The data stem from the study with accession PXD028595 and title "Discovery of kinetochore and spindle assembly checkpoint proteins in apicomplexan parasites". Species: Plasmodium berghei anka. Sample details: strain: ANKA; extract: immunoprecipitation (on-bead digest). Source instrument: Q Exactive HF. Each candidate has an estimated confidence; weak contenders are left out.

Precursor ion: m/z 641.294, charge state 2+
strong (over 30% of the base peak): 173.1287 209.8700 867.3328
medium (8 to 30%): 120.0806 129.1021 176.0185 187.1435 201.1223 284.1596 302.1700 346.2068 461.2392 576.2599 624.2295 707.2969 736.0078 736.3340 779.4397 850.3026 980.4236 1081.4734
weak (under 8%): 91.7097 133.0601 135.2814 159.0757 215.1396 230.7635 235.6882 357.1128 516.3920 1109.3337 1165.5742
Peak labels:
mz,ion
173.1287,a2
867.3328,y7
187.1435,int. LT-CO
201.1223,b2
576.2599,y5
302.1700,b3
707.2969,y6
284.1596,b3-H2O
346.2068,y3
980.4236,y8
1081.4734,y9
850.3026,y7-NH3
461.2392,y4
129.1021,y1-H2O
215.1396,int. LT
Top candidate: SLTIC[Carbamidomethyl]MN[Deamidated]DQAK (confidence 98%)
Elemental formula: C51H88N14O20S2
Intensity explained: 53%
Bond coverage: 7 of 10
Observed mass: 1280.573 Da